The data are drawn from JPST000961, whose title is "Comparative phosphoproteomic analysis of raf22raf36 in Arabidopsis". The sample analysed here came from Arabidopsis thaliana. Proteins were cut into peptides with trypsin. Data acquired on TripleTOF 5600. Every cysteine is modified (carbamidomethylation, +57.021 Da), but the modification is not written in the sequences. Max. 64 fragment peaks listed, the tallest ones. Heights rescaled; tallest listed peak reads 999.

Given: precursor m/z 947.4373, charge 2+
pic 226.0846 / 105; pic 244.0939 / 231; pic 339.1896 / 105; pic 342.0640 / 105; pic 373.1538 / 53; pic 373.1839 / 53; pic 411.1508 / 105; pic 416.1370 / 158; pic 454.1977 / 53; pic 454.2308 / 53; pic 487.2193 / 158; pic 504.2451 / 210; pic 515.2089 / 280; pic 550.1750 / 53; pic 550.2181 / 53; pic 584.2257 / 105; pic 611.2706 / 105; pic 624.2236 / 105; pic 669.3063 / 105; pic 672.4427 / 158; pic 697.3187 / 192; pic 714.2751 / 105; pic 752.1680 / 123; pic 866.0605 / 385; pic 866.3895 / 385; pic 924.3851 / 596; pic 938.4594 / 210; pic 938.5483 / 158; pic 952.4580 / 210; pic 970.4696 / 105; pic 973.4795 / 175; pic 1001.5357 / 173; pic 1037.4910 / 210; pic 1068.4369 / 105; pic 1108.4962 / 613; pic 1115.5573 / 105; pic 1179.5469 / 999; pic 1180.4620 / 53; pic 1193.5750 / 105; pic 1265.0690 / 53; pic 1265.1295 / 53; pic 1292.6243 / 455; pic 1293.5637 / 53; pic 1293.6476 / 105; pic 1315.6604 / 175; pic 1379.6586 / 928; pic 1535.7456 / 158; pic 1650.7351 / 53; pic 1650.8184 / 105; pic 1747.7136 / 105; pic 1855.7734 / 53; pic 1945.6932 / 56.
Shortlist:
1) NEDGVSIAALCLM[+15.9949]NQDK [99%]
Mass error: -0.4 ppm; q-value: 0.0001; Residues the ladder does not order: N1-E2, C11-M13, N14-K17
What each peak is:
* 226.0846 = b2-H2O
* 244.0939 = b2
* 416.1370 = b4
* 487.2193 = y4-NH3
* 504.2451 = y4
* 515.2089 = b5
* 584.2257 = b6-H2O
* 697.3187 = b7-H2O
* 924.3851 = y7
* 952.4580 = b10-H2O
* 970.4696 = b10
* 1037.4910 = y8
* 1108.4962 = y9
* 1179.5469 = y10
* 1292.6243 = y11
* 1315.6604 = y12-CH4SO
* 1379.6586 = y12
* 1535.7456 = y14